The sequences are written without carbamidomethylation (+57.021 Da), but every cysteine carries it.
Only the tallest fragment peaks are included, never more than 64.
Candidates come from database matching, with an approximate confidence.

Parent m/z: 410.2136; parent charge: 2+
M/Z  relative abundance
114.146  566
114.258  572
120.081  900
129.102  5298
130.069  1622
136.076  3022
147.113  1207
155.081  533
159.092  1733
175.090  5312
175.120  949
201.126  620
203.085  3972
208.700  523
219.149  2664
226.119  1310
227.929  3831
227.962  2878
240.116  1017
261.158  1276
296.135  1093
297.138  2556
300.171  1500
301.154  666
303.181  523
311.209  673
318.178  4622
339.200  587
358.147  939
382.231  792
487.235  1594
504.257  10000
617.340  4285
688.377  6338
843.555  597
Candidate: MAIWGNK - very strong
PTMs: none
Backbone bonds with an ion: 6 of 6
Ions assigned:
m/z 129.102: y1-H2O
m/z 147.113: y1
m/z 159.092: Imm-W
m/z 175.090: a2
m/z 203.085: b2
m/z 261.158: y2
m/z 300.171: IW internal
m/z 301.154: y3-NH3
m/z 318.178: y3
m/z 487.235: y4-NH3
m/z 504.257: y4
m/z 617.340: y5
m/z 688.377: y6

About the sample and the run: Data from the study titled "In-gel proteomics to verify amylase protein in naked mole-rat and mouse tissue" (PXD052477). Species listed for the study: Mus musculus and Heterocephalus glaber. Experimental condition: extract: in-gel tryptic digest. The proteins had been digested by trypsin. Measured on Orbitrap Exploris 480 (HCD).